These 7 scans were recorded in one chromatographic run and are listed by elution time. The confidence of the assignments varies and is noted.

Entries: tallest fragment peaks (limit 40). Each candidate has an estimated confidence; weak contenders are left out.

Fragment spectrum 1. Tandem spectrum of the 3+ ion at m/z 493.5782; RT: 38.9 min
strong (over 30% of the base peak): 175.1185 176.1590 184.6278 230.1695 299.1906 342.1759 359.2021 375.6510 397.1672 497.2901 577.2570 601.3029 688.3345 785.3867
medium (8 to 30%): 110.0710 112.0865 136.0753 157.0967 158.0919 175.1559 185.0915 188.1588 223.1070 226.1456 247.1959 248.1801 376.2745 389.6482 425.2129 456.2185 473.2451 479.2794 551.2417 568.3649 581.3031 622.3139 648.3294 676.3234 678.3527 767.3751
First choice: (tmt)-S(ph)PTVPSQNPSR
Chance of being right: 99%
Matched peaks: 577.26 -> b3-H2O+, 688.33 -> y6+, 785.39 -> y7+, 230.17 -> cleaved tag, 397.17 -> b1+, 175.12 -> y1+, 359.20 -> y3+, 342.18 -> y3-NH3+, 601.30 -> y5+, 497.29 -> b3-H3PO4+, 157.10 -> int. PS-CO, 473.25 -> y4+, 158.09 -> y1-NH3+, 456.22 -> y4-NH3+, 185.09 -> int. PS, 767.38 -> y7-H2O+, 676.32 -> b4-H2O+, 112.09 -> immonium R-NH3

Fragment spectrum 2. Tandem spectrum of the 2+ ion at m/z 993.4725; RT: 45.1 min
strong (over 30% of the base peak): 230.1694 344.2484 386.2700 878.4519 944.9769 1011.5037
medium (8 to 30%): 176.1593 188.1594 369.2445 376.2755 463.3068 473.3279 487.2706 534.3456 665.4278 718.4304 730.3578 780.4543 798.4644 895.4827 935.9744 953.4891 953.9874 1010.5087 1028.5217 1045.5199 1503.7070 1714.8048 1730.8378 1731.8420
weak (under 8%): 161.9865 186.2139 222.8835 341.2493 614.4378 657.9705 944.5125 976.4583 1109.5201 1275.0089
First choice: (tmt)-RPIS(ph)DDDC(cam)PSASK(tmt)
Chance of being right: 98%
Matched peaks: 230.17 -> cleaved tag, 386.27 -> b1+, 878.45 -> y6+, 1011.50 -> b7-H3PO4+ M+1, 1010.51 -> b7-H3PO4+, 376.28 -> y1+, 895.48 -> b6-H3PO4+, 463.31 -> y2+, 780.45 -> b5-H3PO4+, 718.43 -> y5+, 665.43 -> b4-H3PO4+, 534.35 -> y3+, 976.46 -> y7-NH3+

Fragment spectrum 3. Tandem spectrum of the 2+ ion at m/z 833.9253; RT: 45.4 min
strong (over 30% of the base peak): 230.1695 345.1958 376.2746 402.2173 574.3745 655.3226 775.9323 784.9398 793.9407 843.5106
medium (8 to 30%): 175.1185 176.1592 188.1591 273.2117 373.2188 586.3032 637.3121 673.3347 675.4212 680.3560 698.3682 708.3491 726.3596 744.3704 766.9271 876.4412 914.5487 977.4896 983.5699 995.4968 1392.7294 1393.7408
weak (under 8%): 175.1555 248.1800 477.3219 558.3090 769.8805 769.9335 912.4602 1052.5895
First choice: (tmt)-DGPSS(ph)APATPTK(tmt)
Chance of being right: 95%
Matched peaks: 574.37 -> y3+, 230.17 -> cleaved tag, 655.32 -> b5-H3PO4+, 843.51 -> y6+, 345.20 -> b1+, 376.27 -> y1+, 784.94 -> parent-H3PO4++, 402.22 -> b2+, 675.42 -> y4+, 726.36 -> b6-H3PO4+, 586.30 -> b4+, 914.55 -> y7+, 983.57 -> y8-H3PO4+, 995.50 -> b9-H3PO4+, 558.31 -> a4+, 477.32 -> y2+

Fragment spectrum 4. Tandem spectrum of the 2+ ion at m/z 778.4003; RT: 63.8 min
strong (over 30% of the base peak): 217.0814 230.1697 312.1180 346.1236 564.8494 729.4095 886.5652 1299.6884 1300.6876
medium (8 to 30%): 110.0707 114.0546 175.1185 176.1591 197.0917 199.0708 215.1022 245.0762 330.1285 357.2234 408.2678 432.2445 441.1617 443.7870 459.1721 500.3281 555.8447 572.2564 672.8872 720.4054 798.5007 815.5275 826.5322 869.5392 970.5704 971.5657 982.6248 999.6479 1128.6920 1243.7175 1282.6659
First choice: (ac)-ATDELATK(tmt)LS(ph)R
Chance of being right: 60%
Alternatives: (ac)-ATDELAT(ph)K(tmt)LSR (prob. 35%)
The site of the modification is ambiguous.
Matched peaks for the leading candidate: 729.41 -> parent-H3PO4++, 230.17 -> cleaved tag, 564.85 -> y8-H3PO4++, 312.12 -> b3-H2O+, 346.12 -> int. TDE, 886.57 -> y6-H3PO4+, 217.08 -> int. TD, 330.13 -> b3+, 500.33 -> y7-H3PO4++, 459.17 -> b4+, 999.65 -> y7-H3PO4+, 245.08 -> int. DE, 197.09 -> b2-H2O+, 815.53 -> y5-H3PO4+, 572.26 -> b5+, 672.89 -> y10-H3PO4++, 443.79 -> y6-H3PO4++, 199.07 -> int. TD-H2O, 175.12 -> y1+, 215.10 -> b2+, 357.22 -> y3-H3PO4+, 441.16 -> b4-H2O+, 1128.69 -> y8-H3PO4+, 114.05 -> b1+, 1243.72 -> y9-H3PO4+, 408.27 -> y5-H3PO4++

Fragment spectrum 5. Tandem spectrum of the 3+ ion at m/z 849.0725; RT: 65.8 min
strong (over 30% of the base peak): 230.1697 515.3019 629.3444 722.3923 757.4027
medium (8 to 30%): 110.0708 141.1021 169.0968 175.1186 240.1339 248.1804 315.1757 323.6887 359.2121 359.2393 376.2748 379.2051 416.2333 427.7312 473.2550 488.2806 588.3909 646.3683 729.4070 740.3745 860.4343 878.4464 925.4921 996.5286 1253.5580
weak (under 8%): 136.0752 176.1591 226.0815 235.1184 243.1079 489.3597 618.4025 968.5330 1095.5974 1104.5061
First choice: (tmt)-EGVNQPAAVVMEDSS(ph)PHEALR
Chance of being right: 85%
Alternatives: (tmt)-EGVNQPAAVVMEDS(ph)SPHEALR (prob. 15%)
The site of the modification is ambiguous.
Matched peaks for the leading candidate: 757.40 -> b5+, 230.17 -> cleaved tag, 629.34 -> b4+, 515.30 -> b3+, 722.39 -> y6+, 416.23 -> b2+, 996.53 -> b8+, 729.41 -> a5+, 169.10 -> int. PA, 240.13 -> int. PAA, 925.49 -> b7+, 878.45 -> y8-H3PO4+, 359.24 -> y3+, 488.28 -> y4+, 1253.56 -> y11-H3PO4+, 175.12 -> y1+, 141.10 -> int. PA-CO, 740.37 -> b5-NH3+, 359.21 -> b1+, 110.07 -> immonium H, 1095.60 -> b9+, 968.53 -> a8+, 243.11 -> int. NQ, 235.12 -> int. PH

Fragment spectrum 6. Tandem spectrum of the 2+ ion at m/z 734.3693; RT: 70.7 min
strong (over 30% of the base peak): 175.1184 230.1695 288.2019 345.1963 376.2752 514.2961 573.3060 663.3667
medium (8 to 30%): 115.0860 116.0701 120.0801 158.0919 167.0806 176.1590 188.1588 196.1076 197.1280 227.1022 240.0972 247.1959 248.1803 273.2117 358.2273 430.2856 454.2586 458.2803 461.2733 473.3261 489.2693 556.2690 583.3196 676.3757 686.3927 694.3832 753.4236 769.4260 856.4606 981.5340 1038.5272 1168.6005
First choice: (tmt)-DLDITS(ph)PELR
Chance of being right: 90%
Alternatives: (tmt)-DLDIT(ph)SPELR (prob. 5%)
The site of the modification is ambiguous.
Matched peaks for the leading candidate: 573.31 -> b3+, 230.17 -> cleaved tag, 288.20 -> y2+, 175.12 -> y1+, 345.20 -> b1+, 514.30 -> y4+, 686.39 -> b4+, 430.29 -> a2+, 158.09 -> y1-NH3+, 227.10 -> int. PE, 458.28 -> b2+, 583.32 -> y5-H3PO4+, 769.43 -> b5-H2O+, 856.46 -> b6-H3PO4+

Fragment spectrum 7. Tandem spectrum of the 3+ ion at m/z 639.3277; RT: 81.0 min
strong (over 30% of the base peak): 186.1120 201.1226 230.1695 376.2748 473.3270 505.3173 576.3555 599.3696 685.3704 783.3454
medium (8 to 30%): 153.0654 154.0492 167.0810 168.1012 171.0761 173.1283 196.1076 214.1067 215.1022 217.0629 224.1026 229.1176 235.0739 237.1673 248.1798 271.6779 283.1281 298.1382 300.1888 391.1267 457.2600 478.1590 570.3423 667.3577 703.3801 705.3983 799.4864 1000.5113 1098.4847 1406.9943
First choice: (tmt)-GST(ph)LDLSDLEAEK(tmt)
Chance of being right: 55%
Alternatives: (tmt)-GS(ph)TLDLSDLEAEK(tmt) (prob. 45%)
The site of the modification is ambiguous.
Matched peaks for the leading candidate: 376.27 -> y1+, 230.17 -> cleaved tag, 685.37 -> b5-H3PO4+, 576.36 -> y3+, 783.35 -> b5+, 505.32 -> y2+, 457.26 -> b3-H3PO4+, 705.40 -> y4+, 1000.51 -> b8-H3PO4+, 1098.48 -> b8+, 570.34 -> b4-H3PO4+

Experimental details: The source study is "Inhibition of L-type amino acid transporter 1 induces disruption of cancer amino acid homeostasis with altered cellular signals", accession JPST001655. Biological source: Homo sapiens. Sample conditions: material: biliary tract cancer cells; strain: KKU-055; time: 30 min; extract: Fe(III)-IMAC phosphopeptide enrichment. The enzyme used for digestion was trypsin. For these measurements the instrument was Q Exactive.